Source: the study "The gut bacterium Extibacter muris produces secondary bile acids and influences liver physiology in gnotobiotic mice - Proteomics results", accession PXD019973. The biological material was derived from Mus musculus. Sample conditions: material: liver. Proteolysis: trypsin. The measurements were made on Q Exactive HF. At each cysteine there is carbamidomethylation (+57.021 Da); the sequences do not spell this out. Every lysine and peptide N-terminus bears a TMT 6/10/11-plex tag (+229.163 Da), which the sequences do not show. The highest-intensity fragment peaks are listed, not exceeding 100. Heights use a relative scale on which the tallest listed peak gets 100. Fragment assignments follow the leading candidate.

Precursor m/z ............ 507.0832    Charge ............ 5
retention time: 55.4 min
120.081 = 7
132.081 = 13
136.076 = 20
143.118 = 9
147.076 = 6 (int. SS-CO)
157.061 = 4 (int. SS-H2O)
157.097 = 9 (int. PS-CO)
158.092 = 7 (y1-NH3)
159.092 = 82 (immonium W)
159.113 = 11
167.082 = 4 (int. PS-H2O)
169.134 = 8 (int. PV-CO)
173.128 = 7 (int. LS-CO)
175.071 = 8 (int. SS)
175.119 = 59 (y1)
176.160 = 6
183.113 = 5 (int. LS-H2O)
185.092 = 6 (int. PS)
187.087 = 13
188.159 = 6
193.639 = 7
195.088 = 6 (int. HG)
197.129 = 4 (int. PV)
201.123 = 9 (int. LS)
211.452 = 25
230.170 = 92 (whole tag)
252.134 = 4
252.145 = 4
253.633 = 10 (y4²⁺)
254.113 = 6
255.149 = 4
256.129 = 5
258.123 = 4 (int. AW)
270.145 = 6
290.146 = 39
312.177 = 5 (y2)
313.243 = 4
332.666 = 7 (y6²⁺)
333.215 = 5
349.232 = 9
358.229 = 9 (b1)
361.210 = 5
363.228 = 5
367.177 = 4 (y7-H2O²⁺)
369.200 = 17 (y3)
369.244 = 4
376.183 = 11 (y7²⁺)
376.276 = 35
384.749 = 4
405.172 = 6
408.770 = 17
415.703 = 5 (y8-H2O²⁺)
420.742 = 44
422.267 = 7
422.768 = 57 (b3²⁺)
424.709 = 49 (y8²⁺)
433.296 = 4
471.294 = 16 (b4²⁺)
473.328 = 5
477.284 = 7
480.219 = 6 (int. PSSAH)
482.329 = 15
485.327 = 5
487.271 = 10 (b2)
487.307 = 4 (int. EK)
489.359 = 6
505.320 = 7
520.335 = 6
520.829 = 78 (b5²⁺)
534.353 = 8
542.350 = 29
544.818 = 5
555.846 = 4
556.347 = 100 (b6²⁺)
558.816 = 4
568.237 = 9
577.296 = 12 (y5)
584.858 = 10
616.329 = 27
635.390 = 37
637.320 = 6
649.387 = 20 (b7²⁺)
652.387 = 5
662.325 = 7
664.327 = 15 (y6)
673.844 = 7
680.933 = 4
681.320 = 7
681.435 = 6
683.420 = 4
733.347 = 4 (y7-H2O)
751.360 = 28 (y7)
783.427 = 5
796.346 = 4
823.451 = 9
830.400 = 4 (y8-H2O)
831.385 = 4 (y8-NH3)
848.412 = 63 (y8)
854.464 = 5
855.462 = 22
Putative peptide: QEKPVAWLSSVPSSAHGHR
P(correct): 99%
Modifications: only the fixed ones
Elemental formula: C107[13C]8H181N31[15N]2O31
Precursor mass error: -0.6 ppm
Backbone bonds with an ion: 15 of 18
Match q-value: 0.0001
Source protein: CD1d1 antigen (Cd1d1, A0A0R4J090)
Measured neutral mass: 2530.380 Da
Order not shown by the fragments: L8-V11